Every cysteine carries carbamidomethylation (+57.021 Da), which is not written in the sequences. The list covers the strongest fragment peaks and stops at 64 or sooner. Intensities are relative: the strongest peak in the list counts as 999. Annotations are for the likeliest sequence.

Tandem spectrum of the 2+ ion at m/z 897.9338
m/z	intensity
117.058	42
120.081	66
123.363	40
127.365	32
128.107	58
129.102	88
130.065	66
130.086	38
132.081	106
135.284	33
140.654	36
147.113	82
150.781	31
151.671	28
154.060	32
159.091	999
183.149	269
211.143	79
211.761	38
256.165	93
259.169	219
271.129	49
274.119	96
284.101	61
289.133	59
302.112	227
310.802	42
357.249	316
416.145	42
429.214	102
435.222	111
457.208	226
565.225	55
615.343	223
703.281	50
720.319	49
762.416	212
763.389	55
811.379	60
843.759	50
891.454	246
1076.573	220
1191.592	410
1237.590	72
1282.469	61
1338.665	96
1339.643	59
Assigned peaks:
| m/z | ion |
|---|---|
| 147.113 | y1 +K |
| 357.249 | y3 +PI |
| 615.343 | y6 +SGN |
| 762.416 | y7 +F |
| 891.454 | y8 +E |
| 1076.573 | y10 +GK |
| 1191.592 | y11 +D |
| 1338.665 | y12 +F |
| 271.129 | b2 +[+42.0106]-ID |
| 457.208 | b3 +W |
| 129.102 | y1-H2O |
| 130.086 | y1-NH3 |
| 811.379 | y14-H2O(2+) |
| 128.107 | a1 |
| 429.214 | a3 |
| 183.149 | int. PI-CO |
| 211.143 | int. PI |
| 274.119 | int. DW-CO |
| 302.112 | int. DW |
| 120.081 | F immonium |
| 159.091 | W immonium |
Hits:
1. [+42.0106]-IDWFDGKEFSGNPIK: 99%
Modified residues: acetylation on the N-terminus
Chemical formula: C84H119N19O25
Bond coverage: 9 of 14
Source protein: RNA-binding protein FUS (FUS, P35637)
Residues: 351-365
Organism: Homo sapiens
Residues whose order the peaks leave open: I1-D2, G6-K7, S10-N12, P13-I14

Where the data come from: The origin of the sample is Homo sapiens. Spectra were acquired by HCD fragmentation.